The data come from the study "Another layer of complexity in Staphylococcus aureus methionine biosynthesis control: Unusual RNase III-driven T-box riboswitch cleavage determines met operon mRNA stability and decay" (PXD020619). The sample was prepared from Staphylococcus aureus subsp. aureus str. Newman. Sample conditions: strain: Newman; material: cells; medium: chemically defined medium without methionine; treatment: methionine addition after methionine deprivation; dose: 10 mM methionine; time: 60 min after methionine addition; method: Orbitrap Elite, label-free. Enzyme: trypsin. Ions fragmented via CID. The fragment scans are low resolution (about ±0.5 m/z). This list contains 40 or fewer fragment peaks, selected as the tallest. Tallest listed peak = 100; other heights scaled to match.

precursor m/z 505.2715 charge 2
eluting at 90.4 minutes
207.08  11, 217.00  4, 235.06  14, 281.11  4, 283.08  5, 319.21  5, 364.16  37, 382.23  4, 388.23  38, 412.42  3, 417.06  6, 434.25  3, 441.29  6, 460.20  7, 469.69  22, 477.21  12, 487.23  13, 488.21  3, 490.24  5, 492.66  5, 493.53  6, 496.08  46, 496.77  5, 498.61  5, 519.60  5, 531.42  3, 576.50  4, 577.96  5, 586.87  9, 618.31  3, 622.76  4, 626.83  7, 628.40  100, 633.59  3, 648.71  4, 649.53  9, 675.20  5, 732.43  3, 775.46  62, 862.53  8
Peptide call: FSFPGDVIK
Reliability: very high
Mods: none; Molecular formula: C49H72N10O13; Calculated monoisotopic mass: 1008.5280 Da; Error: +0.4 ppm; Intensity explained: 66%; Cleavages seen: 4 of 8; Protein match: Glyoxalase-like domain-containing protein (NWMN_2164, A0A0H3K9Z4); Taxon: Staphylococcus aureus; Order not fixed by the main ion series: G5-K9
What each peak is:
| m/z | ion |
|---|---|
| 531.42 | y5 |
| 628.40 | y6 +P |
| 775.46 | y7 +F |
| 388.23 | y7++ |
| 862.53 | y8 +S |
| 235.06 | b2 +FS |
| 382.23 | b3 +F |
| 217.00 | b2-H2O |
| 364.16 | b3-H2O |
| 732.43 | b7-H2O |
| 207.08 | a2 |
| 496.08 | parent-H2O++ |